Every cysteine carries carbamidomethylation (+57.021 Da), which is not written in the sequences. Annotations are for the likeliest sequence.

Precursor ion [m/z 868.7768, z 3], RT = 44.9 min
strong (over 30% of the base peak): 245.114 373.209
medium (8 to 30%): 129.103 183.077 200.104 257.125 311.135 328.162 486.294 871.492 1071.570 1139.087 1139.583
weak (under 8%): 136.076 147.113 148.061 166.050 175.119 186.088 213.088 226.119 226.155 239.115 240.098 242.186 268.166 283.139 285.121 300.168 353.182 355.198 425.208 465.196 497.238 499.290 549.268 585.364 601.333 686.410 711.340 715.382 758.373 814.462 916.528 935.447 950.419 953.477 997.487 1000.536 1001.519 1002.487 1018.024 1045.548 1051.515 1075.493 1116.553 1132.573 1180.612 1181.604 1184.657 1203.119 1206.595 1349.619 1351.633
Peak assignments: y1 +E = 148.061, y2 +P = 245.114, y3 +K = 373.209, y4 +L = 486.294, y5 +V = 585.364, y6 +T = 686.410, y7 +Q = 814.462, y8 +G = 871.492, y9 +E = 1000.536, y10 +A = 1071.570, y11 +L = 1184.657, y22^2+ = 1139.087, y24^2+ +GA = 1203.119, b2 +AQ = 200.104, b3 +G = 257.125, b4 +A = 328.162, b14 = 1349.619, b23^2+ = 1116.553, b24^2+ +K = 1180.612, y3-H2O = 355.198, b2-NH3 = 183.077, b3-H2O = 239.115, b3-NH3 = 240.098, b4-NH3 = 311.135, b16-H2O^2+ = 758.373, b22-NH3^2+ = 1051.515, a4 = 300.168, int. QG = 186.088, int. GAP = 226.119, int. KP = 226.155, int. LK = 242.186, int. APSP = 353.182, y22^2+ isotope = 1139.583
Call: AQGAPSPSAHMNLSALAEGQTVLKPE 99%
Formula: C111H182N32O38S
Explained intensity: 82%
Protein: E3 ubiquitin-protein ligase RNF19B (RNF19B, Q6ZMZ0)
Protein positions: 701-726
Taxon: Homo sapiens
Precursor neutral mass: 2603.309 Da

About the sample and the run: Biological source: Homo sapiens. The method of fragmentation was HCD.